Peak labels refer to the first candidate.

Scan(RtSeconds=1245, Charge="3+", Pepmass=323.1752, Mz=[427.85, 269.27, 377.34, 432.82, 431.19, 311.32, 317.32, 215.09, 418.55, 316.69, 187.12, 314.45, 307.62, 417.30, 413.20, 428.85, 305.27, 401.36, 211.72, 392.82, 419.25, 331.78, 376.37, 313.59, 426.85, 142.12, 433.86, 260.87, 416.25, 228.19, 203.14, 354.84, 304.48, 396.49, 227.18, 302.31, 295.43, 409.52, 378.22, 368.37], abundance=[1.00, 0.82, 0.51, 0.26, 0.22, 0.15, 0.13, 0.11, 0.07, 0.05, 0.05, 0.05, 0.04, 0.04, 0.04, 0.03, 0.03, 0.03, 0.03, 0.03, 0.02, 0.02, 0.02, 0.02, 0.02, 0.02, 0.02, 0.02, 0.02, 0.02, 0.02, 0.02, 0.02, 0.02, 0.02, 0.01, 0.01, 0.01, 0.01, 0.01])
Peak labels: 269.27 y4^2 | 377.34 y6^2 | 427.85 y7^2 | 215.09 b2 | 431.19 b4 | 413.20 b4-H2O | 187.12 a2 | 317.32 p-H2O^3
Candidates:
* ITTDDKFK 0.80

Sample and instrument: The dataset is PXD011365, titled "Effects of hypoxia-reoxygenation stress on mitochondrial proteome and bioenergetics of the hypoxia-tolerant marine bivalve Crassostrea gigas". organism=Magallana gigas. Conditions of this sample: material: gill mitochondria; extract: phosphoprotein-enriched mitochondrial proteins. The digest was prepared with trypsin. MS2 fragmentation method: CID. Fragment m/z values are accurate only to about 0.5.